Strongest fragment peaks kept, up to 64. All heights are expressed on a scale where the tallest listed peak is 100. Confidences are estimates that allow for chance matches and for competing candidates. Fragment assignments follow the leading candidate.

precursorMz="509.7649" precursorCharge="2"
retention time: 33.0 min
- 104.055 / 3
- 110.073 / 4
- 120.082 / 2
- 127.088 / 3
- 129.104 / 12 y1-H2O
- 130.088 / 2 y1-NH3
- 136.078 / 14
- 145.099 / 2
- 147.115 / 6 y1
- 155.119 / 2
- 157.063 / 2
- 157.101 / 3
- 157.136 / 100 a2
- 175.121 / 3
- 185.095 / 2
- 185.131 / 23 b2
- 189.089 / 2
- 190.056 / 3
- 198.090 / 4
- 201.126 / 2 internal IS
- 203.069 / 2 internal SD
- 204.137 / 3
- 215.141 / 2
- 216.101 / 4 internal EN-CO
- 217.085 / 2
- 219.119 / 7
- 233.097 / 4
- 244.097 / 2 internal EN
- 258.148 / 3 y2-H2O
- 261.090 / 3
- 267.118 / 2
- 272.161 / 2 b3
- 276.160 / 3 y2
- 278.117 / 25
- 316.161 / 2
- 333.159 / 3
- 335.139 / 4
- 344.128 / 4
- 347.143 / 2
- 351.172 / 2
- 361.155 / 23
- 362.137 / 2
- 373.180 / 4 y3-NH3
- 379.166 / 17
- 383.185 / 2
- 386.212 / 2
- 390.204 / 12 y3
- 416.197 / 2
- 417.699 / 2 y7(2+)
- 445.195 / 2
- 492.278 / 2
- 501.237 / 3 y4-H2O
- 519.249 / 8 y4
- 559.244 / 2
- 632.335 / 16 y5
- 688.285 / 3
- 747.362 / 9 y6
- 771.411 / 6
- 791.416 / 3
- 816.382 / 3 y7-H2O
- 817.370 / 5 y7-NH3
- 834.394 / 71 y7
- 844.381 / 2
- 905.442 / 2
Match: AISDLENEK [secure]
Modified residues: none
Formula: C42H71N11O18
Theoretical neutral mass: 1017.4979 Da
Share of listed intensity explained: 62%
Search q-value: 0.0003
Neutral mass: 1017.515 Da
Residues the ladder does not order: A1-I2

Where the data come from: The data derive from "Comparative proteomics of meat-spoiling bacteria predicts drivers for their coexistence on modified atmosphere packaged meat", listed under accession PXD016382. Sample conditions: material: bacterial cells; medium: meat simulation medium; time: exponential growth phase. Protease used: trypsin. These are HCD spectra acquired on Q Exactive HF-X.